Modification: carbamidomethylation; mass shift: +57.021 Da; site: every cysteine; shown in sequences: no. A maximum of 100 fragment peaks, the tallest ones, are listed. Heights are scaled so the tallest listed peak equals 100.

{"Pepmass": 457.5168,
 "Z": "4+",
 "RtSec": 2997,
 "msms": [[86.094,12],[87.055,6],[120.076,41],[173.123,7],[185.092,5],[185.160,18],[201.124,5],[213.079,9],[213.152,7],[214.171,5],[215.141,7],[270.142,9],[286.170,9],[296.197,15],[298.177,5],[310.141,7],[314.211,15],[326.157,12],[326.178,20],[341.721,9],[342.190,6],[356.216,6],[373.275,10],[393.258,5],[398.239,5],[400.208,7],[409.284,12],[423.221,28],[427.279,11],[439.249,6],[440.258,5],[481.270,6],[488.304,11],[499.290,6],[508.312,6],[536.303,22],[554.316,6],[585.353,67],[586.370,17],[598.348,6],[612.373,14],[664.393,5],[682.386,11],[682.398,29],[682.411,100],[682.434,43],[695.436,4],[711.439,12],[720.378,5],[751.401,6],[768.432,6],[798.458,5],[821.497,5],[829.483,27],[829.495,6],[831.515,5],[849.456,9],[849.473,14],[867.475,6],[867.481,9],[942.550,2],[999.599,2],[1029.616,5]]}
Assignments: {"373.275": "y3 +LIK", "488.304": "y4 +D", "585.353": "y5 +P", "682.411": "y6 +P", "341.721": "y6++", "829.483": "y7 +F", "942.550": "y8 +L", "1029.616": "y9 +S", "213.152": "b2 +VI", "314.211": "b3 +T", "427.279": "b4 +L", "612.373": "b6 +AN", "711.439": "b7 +V", "798.458": "b8 +S", "664.393": "y6-H2O", "296.197": "b3-H2O", "409.284": "b4-H2O", "867.481": "b9-H2O", "185.160": "a2", "201.124": "internal SL", "215.141": "internal IT", "286.170": "internal TLA", "310.141": "internal PPD", "398.239": "internal LANV", "423.221": "internal PPDL", "439.249": "internal PDLI", "536.303": "internal PPDLI", "86.094": "imm L/I", "87.055": "imm N"}
Possible peptides:
1) VITLANVSSLFPPDLIK | 0.99
Mods: none
Molecular formula: C86H143N19O24
Calculated mass: 1826.0553 Da
Precursor error: -9.4 ppm
Bond coverage: 12 of 16
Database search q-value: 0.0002
From protein: Lon protease (lon, P55995)
Position in protein: 136-152
Order taken from the database: V1-I2, A5-N6, L15-K17

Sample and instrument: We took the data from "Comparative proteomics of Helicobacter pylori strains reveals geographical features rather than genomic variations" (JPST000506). Experimental condition: organism: Helicobacter pylori. Protein digestion was performed with trypsin.